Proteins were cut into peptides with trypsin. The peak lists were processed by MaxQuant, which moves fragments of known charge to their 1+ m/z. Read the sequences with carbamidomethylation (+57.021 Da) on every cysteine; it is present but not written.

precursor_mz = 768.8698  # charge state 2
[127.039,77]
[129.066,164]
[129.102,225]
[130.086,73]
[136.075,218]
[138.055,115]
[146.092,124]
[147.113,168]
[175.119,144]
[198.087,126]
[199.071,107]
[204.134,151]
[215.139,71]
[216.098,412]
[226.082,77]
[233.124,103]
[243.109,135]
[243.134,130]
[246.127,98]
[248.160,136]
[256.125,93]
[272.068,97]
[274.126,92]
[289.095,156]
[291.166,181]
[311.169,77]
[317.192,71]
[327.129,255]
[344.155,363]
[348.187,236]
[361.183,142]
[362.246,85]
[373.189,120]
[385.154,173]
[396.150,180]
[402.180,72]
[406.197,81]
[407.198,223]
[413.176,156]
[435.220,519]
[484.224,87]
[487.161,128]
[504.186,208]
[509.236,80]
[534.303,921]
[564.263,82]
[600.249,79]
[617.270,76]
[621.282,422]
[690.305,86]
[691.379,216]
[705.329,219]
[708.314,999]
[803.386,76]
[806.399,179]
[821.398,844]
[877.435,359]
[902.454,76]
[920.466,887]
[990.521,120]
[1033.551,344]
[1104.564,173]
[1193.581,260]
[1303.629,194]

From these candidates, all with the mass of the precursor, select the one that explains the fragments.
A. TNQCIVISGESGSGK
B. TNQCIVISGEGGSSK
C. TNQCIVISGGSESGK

(A)
Tally of matched b and y ions: 16 for A, 13 for B and 14 for C.

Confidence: secure
Fragment ions:
129.102 y(1)-H2O
130.086 y(1)-NH3
147.113 y(1)
198.087 b(2)-H2O
199.071 b(2)-NH3
204.134 y(2)
216.098 b(2)
243.109 int(NQ)
289.095 int(QC)
291.166 y(3)
327.129 b(3)-NH3
344.155 b(3)
348.187 y(4)
373.189 int(CIV)
402.180 int(QCI)
435.220 y(5)
487.161 b(4)-NH3
504.186 b(4)
564.263 y(6)
600.249 b(5)-NH3
617.270 b(5)
621.282 y(7)
690.305 y(8)-H2O
708.314 y(8)
803.386 y(9)-H2O
821.398 y(9)
902.454 y(10)-H2O
920.466 y(10)
1033.551 y(11)
1193.581 y(12)
1303.629 y(13)-H2O